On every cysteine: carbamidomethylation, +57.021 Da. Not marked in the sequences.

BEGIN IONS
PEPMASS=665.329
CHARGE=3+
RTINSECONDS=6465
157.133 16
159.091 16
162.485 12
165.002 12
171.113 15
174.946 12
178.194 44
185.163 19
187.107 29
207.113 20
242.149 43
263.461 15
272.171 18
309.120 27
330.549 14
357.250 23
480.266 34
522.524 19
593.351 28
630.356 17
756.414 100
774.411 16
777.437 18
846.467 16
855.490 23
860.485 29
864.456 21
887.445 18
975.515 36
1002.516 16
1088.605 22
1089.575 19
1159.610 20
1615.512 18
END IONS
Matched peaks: 272.171 y2, 480.266 y4, 593.351 y5, 756.414 y6, 855.490 y7, 1089.575 y9
Proposed sequence: QSQGEIDFSFVYLAHPR
Confidence in the match: 0.90
PTMs: none | Formula: C91H132N24O27 | Calculated mass: 1992.9694 Da | Share of listed intensity explained: 28% | Bond coverage: 6 of 16 | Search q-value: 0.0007 | From protein: DmX-like protein 1 (DMXL1, Q9Y485) | Species: Homo sapiens | Stretches of unproven order: Q1-F8, S9-F10, A14-H15, P16-R17

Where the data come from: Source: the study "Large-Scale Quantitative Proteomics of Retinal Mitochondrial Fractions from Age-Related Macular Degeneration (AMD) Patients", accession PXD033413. Sample: Homo sapiens. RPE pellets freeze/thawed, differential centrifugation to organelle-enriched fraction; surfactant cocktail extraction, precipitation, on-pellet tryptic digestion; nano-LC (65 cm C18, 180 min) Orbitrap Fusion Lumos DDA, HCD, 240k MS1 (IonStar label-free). Recorded for this sample: material: retinal pigment epithelium, organelle-enriched fraction; clinical group: early AMD (Minnesota Grading System stage 2). Protease used: trypsin. Instrument used: Orbitrap Fusion Lumos.